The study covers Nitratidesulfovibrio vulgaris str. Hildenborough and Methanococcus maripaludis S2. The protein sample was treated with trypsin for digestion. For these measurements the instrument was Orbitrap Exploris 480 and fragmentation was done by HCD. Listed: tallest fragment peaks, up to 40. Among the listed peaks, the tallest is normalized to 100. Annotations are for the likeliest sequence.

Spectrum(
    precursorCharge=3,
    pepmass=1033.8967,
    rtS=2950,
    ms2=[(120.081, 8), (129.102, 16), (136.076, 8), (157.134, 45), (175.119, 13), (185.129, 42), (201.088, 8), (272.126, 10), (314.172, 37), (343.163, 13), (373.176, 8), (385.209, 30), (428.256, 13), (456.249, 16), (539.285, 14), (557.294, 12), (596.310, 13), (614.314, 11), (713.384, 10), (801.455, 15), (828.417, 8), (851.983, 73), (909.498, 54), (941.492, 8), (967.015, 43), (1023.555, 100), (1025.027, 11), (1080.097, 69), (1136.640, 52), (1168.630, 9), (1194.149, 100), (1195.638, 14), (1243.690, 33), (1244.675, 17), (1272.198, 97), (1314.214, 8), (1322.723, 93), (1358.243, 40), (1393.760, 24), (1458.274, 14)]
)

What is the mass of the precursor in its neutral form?
By the relation M = (m/z − 1.00728) × 3, M is 3098.668 Da.

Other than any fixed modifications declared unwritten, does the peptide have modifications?
No, nothing to report.

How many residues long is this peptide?
It contains 29 residues.

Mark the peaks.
[(175.12, "y1"), (801.46, "y14(2+)"), (851.98, "y15(2+)"), (909.50, "y16(2+)"), (967.02, "y17(2+)"), (1023.56, "y18(2+)"), (1080.10, "y19(2+)"), (1136.64, "y20(2+)"), (1194.15, "y21(2+)"), (1243.69, "y22(2+)"), (1272.20, "y23(2+)"), (1322.72, "y24(2+)"), (1358.24, "y25(2+)"), (1393.76, "y26(2+)"), (1458.27, "y27(2+)"), (185.13, "b2"), (314.17, "b3"), (385.21, "b4"), (456.25, "b5"), (557.29, "b6"), (614.31, "b7"), (713.38, "b8"), (828.42, "b9"), (941.49, "b10"), (1314.21, "y24-NH3(2+)"), (539.29, "b6-H2O"), (596.31, "b7-H2O"), (157.13, "a2"), (428.26, "a5"), (201.09, "int EA"), (272.13, "int EAA"), (373.18, "int EAAT"), (136.08, "immonium Y")]

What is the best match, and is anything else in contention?
1. ALEAATGVDLIIDDTPETVILSAYSPLRR [99%]

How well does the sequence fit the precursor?
The expected m/z is 1033.8906, making the error +5.9 ppm.

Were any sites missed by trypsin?
The enzyme failed to cut after R28, giving a count of 1.